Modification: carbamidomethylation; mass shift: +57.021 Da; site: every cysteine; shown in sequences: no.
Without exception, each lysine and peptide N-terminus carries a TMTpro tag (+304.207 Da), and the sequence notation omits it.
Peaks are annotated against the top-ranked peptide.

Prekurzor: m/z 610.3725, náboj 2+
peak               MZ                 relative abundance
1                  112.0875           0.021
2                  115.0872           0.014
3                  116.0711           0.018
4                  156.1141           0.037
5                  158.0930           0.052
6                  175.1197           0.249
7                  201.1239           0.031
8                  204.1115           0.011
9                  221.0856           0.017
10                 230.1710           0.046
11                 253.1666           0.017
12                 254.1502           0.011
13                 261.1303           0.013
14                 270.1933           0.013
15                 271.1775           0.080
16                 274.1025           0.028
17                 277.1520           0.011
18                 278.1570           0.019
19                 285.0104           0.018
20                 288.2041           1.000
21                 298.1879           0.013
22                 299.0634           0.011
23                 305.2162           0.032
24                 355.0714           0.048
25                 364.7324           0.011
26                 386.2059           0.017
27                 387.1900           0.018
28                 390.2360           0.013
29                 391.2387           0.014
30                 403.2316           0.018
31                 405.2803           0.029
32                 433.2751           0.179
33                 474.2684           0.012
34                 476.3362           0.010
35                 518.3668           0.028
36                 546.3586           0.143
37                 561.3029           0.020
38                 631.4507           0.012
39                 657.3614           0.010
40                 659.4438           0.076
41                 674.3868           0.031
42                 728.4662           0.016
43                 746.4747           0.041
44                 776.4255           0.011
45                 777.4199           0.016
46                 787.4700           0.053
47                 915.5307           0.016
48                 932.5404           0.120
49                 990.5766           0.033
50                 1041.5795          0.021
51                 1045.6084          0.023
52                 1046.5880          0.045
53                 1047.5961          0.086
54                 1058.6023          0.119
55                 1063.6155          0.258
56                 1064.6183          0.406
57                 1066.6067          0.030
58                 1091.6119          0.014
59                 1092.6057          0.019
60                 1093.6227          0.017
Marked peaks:
- 175.1197: y1+ +R
- 288.2041: y2+ +L
- 403.2316: y3+ +D
- 474.2684: y4+ +A
- 561.3029: y5+ +S
- 674.3868: y6+ +L
- 787.4700: y7+ +I
- 433.2751: b1+ +Q
- 546.3586: b2+ +I
- 659.4438: b3+ +L
- 746.4747: b4+ +S
- 932.5404: b6+ +AD
- 158.0930: y1-NH3+
- 270.1933: y2-H2O+
- 271.1775: y2-NH3+
- 386.2059: y3-NH3+
- 657.3614: y6-NH3+
- 728.4662: b4-H2O+
- 405.2803: a1+
- 518.3668: a2+
- 631.4507: a3+
- 201.1239: int. LS
- 274.1025: int. SAD
- 387.1900: int. LSAD
- 112.0875: imm. R-NH3
- 305.2162: intact tag
Candidate: QILSADLR
ID confidence: very strong, 99%
Bonds covered: 7 of 7 | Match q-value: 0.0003 | From protein: Puromycin-sensitive aminopeptidase (Npepps, Q11011) | Residues: 738-745 | Species: Mus musculus | Neutral mass: 1218.730 Da | Stretches of unproven order: none

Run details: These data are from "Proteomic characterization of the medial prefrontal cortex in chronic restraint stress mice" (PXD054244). Organism of origin: Mus musculus. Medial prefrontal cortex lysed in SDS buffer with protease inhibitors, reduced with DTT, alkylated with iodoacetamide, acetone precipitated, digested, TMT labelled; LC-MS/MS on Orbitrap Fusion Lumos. The sample: material: medial prefrontal cortex. Digested with trypsin. The mass spectrometer was Orbitrap Fusion Lumos.